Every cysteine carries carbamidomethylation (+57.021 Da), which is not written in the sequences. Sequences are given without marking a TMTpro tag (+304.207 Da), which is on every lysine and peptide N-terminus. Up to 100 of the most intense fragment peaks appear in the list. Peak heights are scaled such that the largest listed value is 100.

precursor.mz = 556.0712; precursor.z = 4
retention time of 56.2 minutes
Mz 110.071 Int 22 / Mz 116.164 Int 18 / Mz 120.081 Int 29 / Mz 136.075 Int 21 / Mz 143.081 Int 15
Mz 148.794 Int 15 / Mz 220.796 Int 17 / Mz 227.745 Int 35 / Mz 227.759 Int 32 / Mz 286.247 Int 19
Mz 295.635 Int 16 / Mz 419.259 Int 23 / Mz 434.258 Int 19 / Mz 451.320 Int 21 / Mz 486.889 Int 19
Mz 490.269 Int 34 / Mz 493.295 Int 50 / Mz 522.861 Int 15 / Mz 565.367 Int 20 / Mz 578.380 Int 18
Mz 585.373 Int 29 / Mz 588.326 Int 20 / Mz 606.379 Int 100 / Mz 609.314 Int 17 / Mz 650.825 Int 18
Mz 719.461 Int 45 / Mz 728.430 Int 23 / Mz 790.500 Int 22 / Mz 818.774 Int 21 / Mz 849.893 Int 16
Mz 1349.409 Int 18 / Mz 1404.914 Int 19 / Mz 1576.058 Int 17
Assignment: TSIIAAANPVGGHYNK (99%)
Chemical formula: C87[13C]14H163N23[15N]4O28 | Calculated monoisotopic mass: 2220.2512 Da | Precursor mass error: +2.0 ppm | Share of listed intensity explained: 50% | Bonds covered: 9 of 15 | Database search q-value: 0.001 | From protein: DNA helicase MCM8 (MCM8, Q9UJA3) | Protein's organism: Homo sapiens | Measured neutral mass: 2220.256 Da | Order taken from the database: T1-S2, A6-N8, P9-V10, G11-H13
Interpreted peaks:
451.320,y1 +K
565.367,y2 +N
728.430,y3 +Y
490.269,y6++ +GGH
588.326,y8++ +PV
493.295,b2 +TS
606.379,b3 +I
719.461,b4 +I
790.500,b5 +A
578.380,a3
143.081,int AA
110.071,imm. H
136.075,imm. Y

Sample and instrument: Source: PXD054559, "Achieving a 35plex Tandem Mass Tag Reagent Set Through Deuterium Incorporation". Sample: Homo sapiens. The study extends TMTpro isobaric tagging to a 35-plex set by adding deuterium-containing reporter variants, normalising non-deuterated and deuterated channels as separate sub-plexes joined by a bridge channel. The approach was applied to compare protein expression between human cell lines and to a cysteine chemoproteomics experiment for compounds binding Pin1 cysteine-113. The sample: material: cells. Peptides were generated by digestion with trypsin. The peptide ions were fragmented by HCD.